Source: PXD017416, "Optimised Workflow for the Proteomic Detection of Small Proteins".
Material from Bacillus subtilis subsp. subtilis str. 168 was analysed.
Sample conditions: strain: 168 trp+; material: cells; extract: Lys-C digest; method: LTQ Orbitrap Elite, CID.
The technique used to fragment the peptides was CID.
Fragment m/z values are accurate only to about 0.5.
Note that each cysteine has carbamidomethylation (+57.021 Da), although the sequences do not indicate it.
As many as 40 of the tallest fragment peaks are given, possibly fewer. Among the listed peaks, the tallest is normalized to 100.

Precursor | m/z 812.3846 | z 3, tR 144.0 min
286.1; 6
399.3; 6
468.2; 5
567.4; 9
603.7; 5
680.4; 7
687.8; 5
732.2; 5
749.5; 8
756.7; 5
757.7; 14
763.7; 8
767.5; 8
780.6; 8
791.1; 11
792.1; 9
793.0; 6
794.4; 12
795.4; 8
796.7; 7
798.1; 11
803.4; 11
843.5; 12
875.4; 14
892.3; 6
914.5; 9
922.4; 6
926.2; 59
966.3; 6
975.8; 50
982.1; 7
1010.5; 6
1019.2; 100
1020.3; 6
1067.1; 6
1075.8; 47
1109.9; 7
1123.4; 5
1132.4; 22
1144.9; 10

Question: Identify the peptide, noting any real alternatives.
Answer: [Carbamyl]-ELLSVTVHPEDEEAYEFWAK
Confidence: very likely

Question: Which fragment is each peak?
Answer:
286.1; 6 b2
399.3; 6 b3
468.2; 5 b4-18
567.4; 9 b5-18
603.7; 5 ?
680.4; 7 y5
687.8; 5 ?
732.2; 5 ?
749.5; 8 ?
756.7; 5 ?
757.7; 14 y12^2
763.7; 8 ?
767.5; 8 b7-18
780.6; 8 ?
791.1; 11 ?
792.1; 9 ?
793.0; 6 ?
794.4; 12 ?
795.4; 8 ?
796.7; 7 ?
798.1; 11 ?
803.4; 11 ?
843.5; 12 y6
875.4; 14 y14^2
892.3; 6 ?
914.5; 9 y7
922.4; 6 b8
926.2; 59 y15^2
966.3; 6 ?
975.8; 50 y16^2
982.1; 7 ?
1010.5; 6 ?
1019.2; 100 y17^2
1020.3; 6 ?
1067.1; 6 ?
1075.8; 47 y18^2
1109.9; 7 b18^2
1123.4; 5 ?
1132.4; 22 y19^2
1144.9; 10 b19^2

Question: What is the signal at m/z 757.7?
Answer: What appears at m/z 757.7 is y12^2, namely the last 12 residues (PEDEEAYEFWAK), charge 2+.

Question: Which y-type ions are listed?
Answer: y5, y6, y7, y12, y14, y15, y16, y17, y18 and y19.